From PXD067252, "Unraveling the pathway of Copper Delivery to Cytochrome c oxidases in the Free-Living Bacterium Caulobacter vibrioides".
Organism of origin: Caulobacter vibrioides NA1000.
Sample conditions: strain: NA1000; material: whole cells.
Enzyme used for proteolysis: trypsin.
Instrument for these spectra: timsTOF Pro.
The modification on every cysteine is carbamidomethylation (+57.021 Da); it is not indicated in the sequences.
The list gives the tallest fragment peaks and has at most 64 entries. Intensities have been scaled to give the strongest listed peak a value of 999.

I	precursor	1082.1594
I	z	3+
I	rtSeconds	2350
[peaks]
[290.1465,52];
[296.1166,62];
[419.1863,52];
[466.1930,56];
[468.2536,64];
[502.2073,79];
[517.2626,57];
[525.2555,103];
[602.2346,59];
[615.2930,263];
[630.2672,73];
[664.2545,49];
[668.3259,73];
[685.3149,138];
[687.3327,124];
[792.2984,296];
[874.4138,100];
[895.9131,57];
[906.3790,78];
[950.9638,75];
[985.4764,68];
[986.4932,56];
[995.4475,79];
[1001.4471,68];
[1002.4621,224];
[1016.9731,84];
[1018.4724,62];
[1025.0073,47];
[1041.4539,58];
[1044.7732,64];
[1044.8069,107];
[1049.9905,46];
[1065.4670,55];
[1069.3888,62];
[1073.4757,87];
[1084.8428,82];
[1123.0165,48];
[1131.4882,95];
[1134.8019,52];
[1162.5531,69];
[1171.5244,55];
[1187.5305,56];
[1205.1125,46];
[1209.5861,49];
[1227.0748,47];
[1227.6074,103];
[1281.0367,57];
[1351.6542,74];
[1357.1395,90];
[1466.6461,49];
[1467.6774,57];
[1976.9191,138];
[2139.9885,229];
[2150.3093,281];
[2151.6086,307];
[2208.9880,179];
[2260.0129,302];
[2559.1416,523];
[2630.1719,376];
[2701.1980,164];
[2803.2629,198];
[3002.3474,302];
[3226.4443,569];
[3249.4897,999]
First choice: LEAETAADAIDNHPGLEGATYSILEEDEDR (0.90)
Calculated mass: 3243.4691 Da
Precursor mass error: -3.9 ppm
Intensity explained: 40%
Source protein: Ribosomal protein L11 methyltransferase (prmA, Q9A838)
Location: 16-45
Taxon: Caulobacter vibrioides
Measured neutral mass: 3243.456 Da
Order taken from the database: L1-E2, A3-T5, D8-I10, D11-E17, G18-A19, E25-D27, D29-R30
Identified fragments: 290.15 (y2) | 419.19 (y3) | 615.29 (b6) | 668.33 (b7-H2O) | 685.31 (y11^2+) | 792.30 (y6) | 874.41 (b17^2+) | 985.48 (b10) | 1001.45 (y8-NH3) | 1018.47 (y8) | 1227.07 (b24^2+) | 1976.92 (b20) | 2139.99 (b21) | 2208.99 (b22-H2O) | 2260.01 (y20) | 2559.14 (y23) | 2630.17 (y24) | 2701.20 (y25) | 3002.35 (y28)